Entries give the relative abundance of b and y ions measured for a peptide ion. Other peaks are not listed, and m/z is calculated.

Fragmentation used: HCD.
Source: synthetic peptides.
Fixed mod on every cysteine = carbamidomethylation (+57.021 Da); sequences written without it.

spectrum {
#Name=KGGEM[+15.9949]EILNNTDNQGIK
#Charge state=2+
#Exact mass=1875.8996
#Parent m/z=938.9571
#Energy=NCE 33
|| m/z || rel. int. || Annotation ||
|| 147.113 || 50 || y1 ||
|| 260.197 || 28 || y2 ||
|| 317.218 || 65 || y3 ||
|| 372.188 || 26 || b4 ||
|| 559.320 || 42 || y5 ||
|| 674.347 || 25 || y6 ||
|| 761.350 || 41 || b7 ||
|| 874.434 || 100 || b8 ||
|| 889.437 || 44 || y8 ||
|| 1003.480 || 33 || y9 ||
|| 1116.564 || 62 || y10 ||
}

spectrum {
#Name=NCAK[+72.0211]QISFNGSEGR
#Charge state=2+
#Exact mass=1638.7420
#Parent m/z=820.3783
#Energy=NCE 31
|| m/z || rel. int. || Annotation ||
|| 175.119 || 15 || y1 ||
|| 232.140 || 15 || y2 ||
|| 275.081 || 1 || b2 ||
|| 346.118 || 1 || b3 ||
|| 505.237 || 15 || y5 ||
|| 619.279 || 23 || y6 ||
|| 766.348 || 28 || y7 ||
|| 787.377 || 1 || b6 ||
|| 853.380 || 100 || y8 ||
|| 874.409 || 2 || b7 ||
|| 966.464 || 55 || y9 ||
|| 1021.477 || 1 || b8 ||
|| 1094.522 || 80 || y10 ||
|| 1135.520 || 4 || b9 ||
|| 1192.542 || 1 || b10 ||
|| 1294.639 || 43 || y11 ||
|| 1365.676 || 26 || y12 ||
}

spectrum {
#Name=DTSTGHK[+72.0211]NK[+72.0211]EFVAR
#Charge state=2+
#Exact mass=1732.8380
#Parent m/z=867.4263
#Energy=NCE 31
|| m/z || rel. int. || Annotation ||
|| 175.119 || 100 || y1 ||
|| 217.082 || 18 || b2 ||
|| 246.156 || 14 || y2 ||
|| 345.224 || 4 || y3 ||
|| 462.183 || 1 || b5 ||
|| 492.293 || 6 || y4 ||
|| 599.242 || 25 || b6 ||
|| 621.336 || 13 || y5 ||
|| 621.784 || 2 || b10^2 ||
|| 636.838 || 22 || y9^2 ||
|| 665.349 || 9 || y10^2 ||
|| 715.873 || 25 || y11^2 ||
|| 759.389 || 31 || y12^2 ||
|| 780.370 || 3 || b13^2 ||
|| 799.358 || 17 || b7 ||
|| 809.913 || 21 || y13^2 ||
|| 821.452 || 13 || y6 ||
|| 913.401 || 7 || b8 ||
|| 935.495 || 29 || y7 ||
|| 1113.517 || 6 || b9 ||
|| 1135.611 || 32 || y8 ||
|| 1272.670 || 10 || y9 ||
|| 1329.691 || 6 || y10 ||
|| 1430.739 || 10 || y11 ||
|| 1488.697 || 1 || b12 ||
|| 1517.771 || 1 || y12 ||
|| 1559.734 || 2 || b13 ||
}

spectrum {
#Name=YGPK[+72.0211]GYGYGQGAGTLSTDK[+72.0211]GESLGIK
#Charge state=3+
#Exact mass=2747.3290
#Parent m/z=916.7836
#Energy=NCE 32
|| m/z || rel. int. || Annotation ||
|| 147.113 || 56 || y1 ||
|| 159.113 || 2 || y3^2 ||
|| 221.092 || 8 || b2 ||
|| 260.197 || 17 || y2 ||
|| 317.218 || 39 || y3 ||
|| 318.145 || 3 || b3 ||
|| 398.187 || 7 || b7^2 ||
|| 430.302 || 27 || y4 ||
|| 452.261 || 8 || y8^2 ||
|| 479.719 || 5 || b8^2 ||
|| 508.230 || 8 || b9^2 ||
|| 517.334 || 62 || y5 ||
|| 518.261 || 74 || b4 ||
|| 560.298 || 12 || y10^2 ||
|| 572.259 || 2 || b10^2 ||
|| 575.282 || 35 || b5 ||
|| 600.770 || 61 || b11^2 ||
|| 603.814 || 4 || y11^2 ||
|| 636.288 || 13 || b12^2 ||
|| 646.377 || 11 || y6 ||
|| 664.799 || 3 || b13^2 ||
|| 703.398 || 85 || y7 ||
|| 715.323 || 3 || b14^2 ||
|| 738.346 || 36 || b6 ||
|| 795.367 || 31 || b7 ||
|| 803.420 || 3 || y16^2 ||
|| 815.381 || 1 || b16^2 ||
|| 895.960 || 3 || y18^2 ||
|| 903.515 || 50 || y8 ||
|| 923.418 || 8 || b18^2 ||
|| 958.430 || 28 || b8 ||
|| 977.492 || 4 || y19^2 ||
|| 1015.452 || 3 || b9 ||
|| 1018.542 || 40 || y9 ||
|| 1116.045 || 2 || y22^2 ||
|| 1119.589 || 50 || y10 ||
|| 1143.510 || 14 || b10 ||
|| 1200.532 || 9 || b11 ||
|| 1206.621 || 100 || y11 ||
|| 1271.569 || 7 || b12 ||
|| 1301.619 || 1 || b25^2 ||
|| 1319.705 || 23 || y12 ||
|| 1328.591 || 11 || b13 ||
|| 1420.753 || 5 || y13 ||
|| 1429.638 || 7 || b14 ||
|| 1477.774 || 16 || y14 ||
|| 1542.722 || 4 || b15 ||
|| 1548.812 || 1 || y15 ||
|| 1605.833 || 6 || y16 ||
|| 1790.913 || 1 || y18 ||
}

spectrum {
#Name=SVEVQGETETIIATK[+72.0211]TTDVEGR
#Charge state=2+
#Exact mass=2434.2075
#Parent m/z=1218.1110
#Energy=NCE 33
|| m/z || rel. int. || Annotation ||
|| 175.119 || 28 || y1 ||
|| 187.108 || 78 || b2 ||
|| 232.140 || 47 || y2 ||
|| 316.150 || 100 || b3 ||
|| 361.183 || 27 || y3 ||
|| 415.219 || 26 || b4 ||
|| 460.251 || 85 || y4 ||
|| 676.326 || 23 || y6 ||
|| 777.374 || 41 || y7 ||
|| 977.490 || 25 || y8 ||
|| 1078.537 || 45 || y9 ||
|| 1149.575 || 88 || y10 ||
|| 1262.659 || 90 || y11 ||
|| 1375.743 || 39 || y12 ||
|| 1476.790 || 37 || y13 ||
|| 1605.833 || 16 || y14 ||
|| 1706.881 || 26 || y15 ||
|| 1892.945 || 29 || y17 ||
}

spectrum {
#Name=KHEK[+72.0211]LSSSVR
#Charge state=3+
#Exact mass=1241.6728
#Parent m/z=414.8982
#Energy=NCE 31
|| m/z || rel. int. || Annotation ||
|| 175.119 || 22 || y1 ||
|| 198.106 || 2 || b3^2 ||
|| 224.629 || 3 || y4^2 ||
|| 266.161 || 14 || b2 ||
|| 268.145 || 5 || y5^2 ||
|| 274.187 || 9 || y2 ||
|| 298.164 || 28 || b4^2 ||
|| 324.687 || 1 || y6^2 ||
|| 354.706 || 15 || b5^2 ||
|| 361.219 || 30 || y3 ||
|| 395.204 || 11 || b3 ||
|| 398.222 || 18 || b6^2 ||
|| 424.745 || 3 || y7^2 ||
|| 448.251 || 54 || y4 ||
|| 485.254 || 2 || b8^2 ||
|| 489.267 || 1 || y8^2 ||
|| 535.283 || 100 || y5 ||
|| 557.796 || 2 || y9^2 ||
|| 595.320 || 19 || b4 ||
|| 648.367 || 14 || y6 ||
|| 708.404 || 8 || b5 ||
|| 795.436 || 1 || b6 ||
|| 848.484 || 1 || y7 ||
|| 882.468 || 1 || b7 ||
|| 969.500 || 1 || b8 ||
|| 977.526 || 1 || y8 ||
}

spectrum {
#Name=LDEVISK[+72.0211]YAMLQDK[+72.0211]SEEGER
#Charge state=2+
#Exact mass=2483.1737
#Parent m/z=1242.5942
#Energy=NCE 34
|| m/z || rel. int. || Annotation ||
|| 175.119 || 88 || y1 ||
|| 229.118 || 82 || b2 ||
|| 358.161 || 100 || b3 ||
|| 361.183 || 52 || y3 ||
|| 457.229 || 53 || b4 ||
|| 490.226 || 23 || y4 ||
|| 619.268 || 20 || y5 ||
|| 706.300 || 33 || y6 ||
|| 906.416 || 62 || y7 ||
|| 1021.443 || 34 || y8 ||
|| 1149.502 || 46 || y9 ||
|| 1262.586 || 68 || y10 ||
|| 1393.626 || 63 || y11 ||
|| 1464.663 || 96 || y12 ||
|| 1627.727 || 93 || y13 ||
|| 1914.875 || 36 || y15 ||
}

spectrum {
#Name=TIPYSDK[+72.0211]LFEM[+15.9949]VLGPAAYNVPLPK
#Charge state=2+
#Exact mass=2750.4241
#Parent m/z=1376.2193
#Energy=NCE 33
|| m/z || rel. int. || Annotation ||
|| 244.166 || 86 || y2 ||
|| 454.302 || 100 || y4 ||
|| 1069.604 || 39 || y10 ||
|| 1126.625 || 86 || y11 ||
|| 1239.710 || 45 || y12 ||
|| 1761.924 || 20 || y16 ||
}

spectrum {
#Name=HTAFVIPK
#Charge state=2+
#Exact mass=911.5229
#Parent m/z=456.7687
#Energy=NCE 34
|| m/z || rel. int. || Annotation ||
|| 147.113 || 42 || y1 ||
|| 229.113 || 3 || b4^2 ||
|| 239.114 || 24 || b2 ||
|| 244.166 || 100 || y2 ||
|| 310.151 || 7 || b3 ||
|| 357.250 || 9 || y3 ||
|| 456.318 || 9 || y4 ||
|| 457.219 || 21 || b4 ||
|| 556.288 || 36 || b5 ||
|| 669.372 || 10 || b6 ||
|| 674.424 || 2 || y6 ||
|| 775.471 || 3 || y7 ||
}